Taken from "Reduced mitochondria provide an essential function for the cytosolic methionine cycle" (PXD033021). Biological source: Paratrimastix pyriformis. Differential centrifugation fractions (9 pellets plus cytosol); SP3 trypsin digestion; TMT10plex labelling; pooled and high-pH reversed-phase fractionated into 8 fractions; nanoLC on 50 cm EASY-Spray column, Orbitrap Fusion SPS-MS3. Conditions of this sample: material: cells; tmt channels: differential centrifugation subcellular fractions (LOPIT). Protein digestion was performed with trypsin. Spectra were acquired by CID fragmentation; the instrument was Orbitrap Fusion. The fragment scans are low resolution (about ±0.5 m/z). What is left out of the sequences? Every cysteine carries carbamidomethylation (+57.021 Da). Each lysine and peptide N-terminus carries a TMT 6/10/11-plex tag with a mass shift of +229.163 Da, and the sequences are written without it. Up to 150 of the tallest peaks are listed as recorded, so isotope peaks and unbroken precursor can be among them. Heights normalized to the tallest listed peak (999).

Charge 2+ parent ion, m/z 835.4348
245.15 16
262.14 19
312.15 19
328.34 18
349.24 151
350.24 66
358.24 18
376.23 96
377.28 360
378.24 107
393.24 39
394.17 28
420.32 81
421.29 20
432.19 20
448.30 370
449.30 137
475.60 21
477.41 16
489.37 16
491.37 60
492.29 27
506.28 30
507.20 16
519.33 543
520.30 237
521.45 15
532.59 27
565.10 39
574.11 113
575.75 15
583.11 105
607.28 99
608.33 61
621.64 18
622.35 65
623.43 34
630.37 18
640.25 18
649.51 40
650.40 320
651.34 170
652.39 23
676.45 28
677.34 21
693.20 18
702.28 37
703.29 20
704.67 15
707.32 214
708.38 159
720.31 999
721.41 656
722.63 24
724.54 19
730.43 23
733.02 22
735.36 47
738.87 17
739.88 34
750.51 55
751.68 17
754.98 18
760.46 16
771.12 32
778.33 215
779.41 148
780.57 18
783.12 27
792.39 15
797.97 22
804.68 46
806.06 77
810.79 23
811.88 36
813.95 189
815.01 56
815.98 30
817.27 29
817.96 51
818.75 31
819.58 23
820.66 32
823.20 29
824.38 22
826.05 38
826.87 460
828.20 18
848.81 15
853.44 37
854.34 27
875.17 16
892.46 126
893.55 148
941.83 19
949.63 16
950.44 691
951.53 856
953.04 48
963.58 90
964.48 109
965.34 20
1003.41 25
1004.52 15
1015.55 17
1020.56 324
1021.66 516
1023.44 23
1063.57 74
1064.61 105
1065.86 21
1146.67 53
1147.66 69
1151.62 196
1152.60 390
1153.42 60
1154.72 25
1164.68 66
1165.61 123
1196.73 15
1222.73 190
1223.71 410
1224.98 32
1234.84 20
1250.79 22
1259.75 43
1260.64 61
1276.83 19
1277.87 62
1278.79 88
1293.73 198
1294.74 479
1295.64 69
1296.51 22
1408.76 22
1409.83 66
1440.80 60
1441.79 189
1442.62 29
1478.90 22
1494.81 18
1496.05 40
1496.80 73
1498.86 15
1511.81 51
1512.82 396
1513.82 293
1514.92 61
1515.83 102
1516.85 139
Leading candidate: FAAMGAGDITIMSR, 0.99
Mods: only the fixed ones; Calculated mass: 1668.8530 Da; Precursor mass error: +1.2 ppm; Matched intensity: 45%; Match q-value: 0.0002; From protein: 3-ketodihydrosphingosine reductase (PAPYR_7502, A0ABQ8UCV7); Location: 169-182; Precursor neutral mass: 1668.855 Da; Stretches of unproven order: G7-D8, S13-R14
Matched peaks: 262.14: y2, 349.24: a1, 376.23: y3-NH3, 377.28: b1, 378.24: b1 isotope, 393.24: y3, 420.32: a2, 448.30: b2, 449.30: b2 isotope, 491.37: a3, 506.28: y4, 519.33: b3, 520.30: b3 isotope, 607.28: y5, 622.35: a4, 650.40: b4, 651.34: b4 isotope, 707.32: b5, 720.31: y6, 750.51: a6, 778.33: b6, 826.87: p-H2O^2+, 892.46: y8, 950.44: b8, 963.58: y9, 1020.56: y10, 1063.57: b9, 1146.67: b10-H2O, 1151.62: y11, 1164.68: b10, 1222.73: y12, 1259.75: b11-H2O, 1293.73: y13, 1408.76: b12